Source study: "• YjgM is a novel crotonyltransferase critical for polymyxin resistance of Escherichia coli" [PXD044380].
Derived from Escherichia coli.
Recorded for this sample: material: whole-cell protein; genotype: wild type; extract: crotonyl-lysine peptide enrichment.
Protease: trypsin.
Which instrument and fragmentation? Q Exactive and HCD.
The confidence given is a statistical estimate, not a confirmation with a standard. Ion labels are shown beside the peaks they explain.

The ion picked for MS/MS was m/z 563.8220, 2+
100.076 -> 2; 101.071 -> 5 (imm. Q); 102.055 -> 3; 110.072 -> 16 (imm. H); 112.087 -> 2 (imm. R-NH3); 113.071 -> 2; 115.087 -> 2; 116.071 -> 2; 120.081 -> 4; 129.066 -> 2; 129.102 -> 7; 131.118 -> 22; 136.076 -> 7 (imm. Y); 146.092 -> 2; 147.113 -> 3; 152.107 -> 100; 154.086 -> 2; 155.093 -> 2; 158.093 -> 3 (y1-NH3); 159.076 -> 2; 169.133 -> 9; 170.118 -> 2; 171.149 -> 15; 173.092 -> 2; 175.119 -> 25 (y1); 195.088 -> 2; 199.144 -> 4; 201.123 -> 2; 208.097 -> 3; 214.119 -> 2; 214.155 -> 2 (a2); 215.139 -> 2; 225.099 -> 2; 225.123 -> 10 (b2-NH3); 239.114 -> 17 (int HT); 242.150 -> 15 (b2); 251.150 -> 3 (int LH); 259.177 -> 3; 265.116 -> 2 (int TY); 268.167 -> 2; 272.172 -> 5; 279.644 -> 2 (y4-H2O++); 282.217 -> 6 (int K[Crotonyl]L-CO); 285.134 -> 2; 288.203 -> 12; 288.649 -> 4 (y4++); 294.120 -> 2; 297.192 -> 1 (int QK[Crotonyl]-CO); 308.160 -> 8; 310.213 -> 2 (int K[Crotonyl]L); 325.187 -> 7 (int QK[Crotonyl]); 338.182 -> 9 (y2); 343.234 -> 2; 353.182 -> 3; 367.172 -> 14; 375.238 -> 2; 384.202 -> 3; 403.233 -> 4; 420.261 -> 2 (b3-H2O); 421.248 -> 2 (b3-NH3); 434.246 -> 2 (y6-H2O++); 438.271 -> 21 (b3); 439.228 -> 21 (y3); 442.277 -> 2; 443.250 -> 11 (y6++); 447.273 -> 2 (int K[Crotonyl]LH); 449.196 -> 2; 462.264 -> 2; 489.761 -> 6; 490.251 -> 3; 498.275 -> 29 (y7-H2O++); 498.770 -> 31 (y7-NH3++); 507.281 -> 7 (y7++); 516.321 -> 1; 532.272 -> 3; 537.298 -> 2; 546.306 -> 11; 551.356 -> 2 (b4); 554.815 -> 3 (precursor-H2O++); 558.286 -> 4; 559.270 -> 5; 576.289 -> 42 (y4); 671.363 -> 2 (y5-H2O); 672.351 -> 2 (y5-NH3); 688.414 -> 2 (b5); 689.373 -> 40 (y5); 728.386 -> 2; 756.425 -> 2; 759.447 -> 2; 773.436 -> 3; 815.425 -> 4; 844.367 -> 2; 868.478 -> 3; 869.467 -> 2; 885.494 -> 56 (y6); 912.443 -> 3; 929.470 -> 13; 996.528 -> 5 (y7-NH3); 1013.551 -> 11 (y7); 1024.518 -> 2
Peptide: IQK[Crotonyl]LHTYR
Match confidence: 99%
PTMs: crotonylation on K3
Intensity explained: 56%
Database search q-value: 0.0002
Protein match: Formate acetyltransferase 1 (pflB, P09373)
Organism: Escherichia coli
Residues the ladder does not order: none